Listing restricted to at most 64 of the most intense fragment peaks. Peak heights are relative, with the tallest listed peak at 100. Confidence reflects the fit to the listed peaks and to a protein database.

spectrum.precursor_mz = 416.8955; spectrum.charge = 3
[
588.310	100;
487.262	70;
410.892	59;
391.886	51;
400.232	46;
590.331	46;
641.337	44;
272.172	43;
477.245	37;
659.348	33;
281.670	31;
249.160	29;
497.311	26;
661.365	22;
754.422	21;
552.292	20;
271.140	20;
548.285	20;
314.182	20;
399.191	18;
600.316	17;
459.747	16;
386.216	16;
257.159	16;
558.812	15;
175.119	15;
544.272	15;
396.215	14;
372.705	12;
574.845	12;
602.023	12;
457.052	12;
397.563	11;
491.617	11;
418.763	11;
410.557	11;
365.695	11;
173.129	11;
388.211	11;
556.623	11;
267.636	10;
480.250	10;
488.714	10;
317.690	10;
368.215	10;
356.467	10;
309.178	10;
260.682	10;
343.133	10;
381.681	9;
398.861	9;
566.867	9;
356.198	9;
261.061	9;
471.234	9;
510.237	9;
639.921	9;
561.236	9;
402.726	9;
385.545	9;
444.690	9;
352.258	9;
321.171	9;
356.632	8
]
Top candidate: AK[GG]YLATSQPR
Assignment confidence: secure
PTMs: a diglycine remnant of ubiquitin on K2 | Elemental formula: C54H89N17O17 | Theoretical neutral mass: 1247.6622 Da | Precursor error: +1.9 ppm | Bonds covered: 8 of 9 | Protein's organism: Homo sapiens
Annotated peaks: 175.119: y1, 272.172: y2, 314.182: b2, 321.171: y6-H2O²⁺, 372.705: b6-H2O²⁺, 400.232: y3, 410.892: prec-H2O³⁺, 477.245: b3, 480.250: b8-H2O²⁺, 487.262: y4, 588.310: y5, 590.331: b4, 641.337: y6-H2O, 659.348: y6, 661.365: b5, 754.422: y7-H2O

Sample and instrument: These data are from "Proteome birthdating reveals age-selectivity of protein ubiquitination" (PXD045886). This sample is of Homo sapiens origin. Recorded for this sample: treatment: vehicle (DMSO). Protein digestion was performed with trypsin. For these measurements the instrument was Orbitrap Fusion Lumos and fragmentation was done by HCD.